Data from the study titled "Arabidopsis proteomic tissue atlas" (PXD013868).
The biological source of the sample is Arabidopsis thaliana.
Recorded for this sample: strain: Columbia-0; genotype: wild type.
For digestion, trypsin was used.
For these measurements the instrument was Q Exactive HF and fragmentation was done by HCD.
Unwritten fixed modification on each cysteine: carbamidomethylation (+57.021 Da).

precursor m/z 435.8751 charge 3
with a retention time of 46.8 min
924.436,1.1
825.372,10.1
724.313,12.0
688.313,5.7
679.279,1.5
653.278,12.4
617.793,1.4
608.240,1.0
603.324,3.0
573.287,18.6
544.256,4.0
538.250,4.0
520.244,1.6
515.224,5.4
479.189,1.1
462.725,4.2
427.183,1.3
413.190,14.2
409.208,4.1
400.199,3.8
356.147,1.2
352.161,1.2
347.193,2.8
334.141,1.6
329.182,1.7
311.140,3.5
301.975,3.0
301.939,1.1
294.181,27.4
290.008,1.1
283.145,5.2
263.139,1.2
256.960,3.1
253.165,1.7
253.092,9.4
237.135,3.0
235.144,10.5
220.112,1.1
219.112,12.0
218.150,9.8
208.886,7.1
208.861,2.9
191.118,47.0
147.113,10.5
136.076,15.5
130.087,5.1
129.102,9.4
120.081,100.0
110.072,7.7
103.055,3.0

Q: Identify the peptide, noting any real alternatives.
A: AFYVHDPEEAK - high

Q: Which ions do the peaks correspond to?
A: 110.072 [immonium H], 120.081 [immonium F], 129.102 [y1-H2O], 130.087 [y1-NH3], 136.076 [immonium Y], 147.113 [y1], 191.118 [a2], 218.150 [y2], 219.112 [b2], 235.144 [internal YV-CO], 237.135 [internal VH], 253.092 [internal HD], 263.139 [internal YV], 283.145 [internal FY-CO], 311.140 [internal FY], 329.182 [y3-H2O], 347.193 [y3], 352.161 [internal VHD], 356.147 [internal PEE], 400.199 [internal YVH], 413.190 [y7²⁺], 427.183 [internal PEEA], 462.725 [y8²⁺], 479.189 [internal HDPE], 515.224 [internal YVHD], 544.256 [y9²⁺], 573.287 [y5], 617.793 [y10²⁺], 688.313 [y6], 825.372 [y7], 924.436 [y8]